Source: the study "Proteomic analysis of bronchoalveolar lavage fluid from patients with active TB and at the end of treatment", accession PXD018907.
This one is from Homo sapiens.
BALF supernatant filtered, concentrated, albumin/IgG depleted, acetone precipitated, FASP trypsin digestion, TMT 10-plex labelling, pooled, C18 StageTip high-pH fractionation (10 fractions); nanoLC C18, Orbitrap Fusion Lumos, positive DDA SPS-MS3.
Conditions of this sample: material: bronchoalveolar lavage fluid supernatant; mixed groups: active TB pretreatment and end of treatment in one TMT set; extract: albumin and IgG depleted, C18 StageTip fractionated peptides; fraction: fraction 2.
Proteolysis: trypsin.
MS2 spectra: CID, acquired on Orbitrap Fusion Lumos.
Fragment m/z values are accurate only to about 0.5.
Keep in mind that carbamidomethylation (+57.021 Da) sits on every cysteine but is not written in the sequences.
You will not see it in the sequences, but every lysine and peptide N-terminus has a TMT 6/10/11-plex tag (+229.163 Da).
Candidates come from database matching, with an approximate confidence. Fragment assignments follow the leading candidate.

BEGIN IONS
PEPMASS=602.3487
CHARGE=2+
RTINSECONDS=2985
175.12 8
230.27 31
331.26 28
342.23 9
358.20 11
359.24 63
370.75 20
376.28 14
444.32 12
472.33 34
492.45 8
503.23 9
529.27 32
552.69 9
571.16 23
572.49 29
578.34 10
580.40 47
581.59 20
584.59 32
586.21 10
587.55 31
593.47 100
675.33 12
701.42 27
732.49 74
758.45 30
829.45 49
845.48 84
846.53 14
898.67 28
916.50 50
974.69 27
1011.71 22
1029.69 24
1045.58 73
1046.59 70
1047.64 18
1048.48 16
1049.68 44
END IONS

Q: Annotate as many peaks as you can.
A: 175.12 y1, 331.26 a1, 358.20 y3-NH3, 359.24 b1, 444.32 a2, 472.33 b2, 503.23 y5, 529.27 b3, 593.47 prec-H2O²⁺, 675.33 y7, 701.42 b5, 732.49 y8, 758.45 b6, 829.45 b7, 845.48 y9, 846.53 y9 M+1, 916.50 b8, 1029.69 b9

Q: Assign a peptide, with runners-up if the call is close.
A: ELGATGASLR
Probability: 99%

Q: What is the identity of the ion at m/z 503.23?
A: The identity of the m/z 503.23 peak is y5: the last 5 residues (GASLR), charge 1+.

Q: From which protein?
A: Hexokinase-3 (HK3, P52790), residues 95 to 104.

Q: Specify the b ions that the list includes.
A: b1, b2, b3, b5, b6, b7, b8 and b9.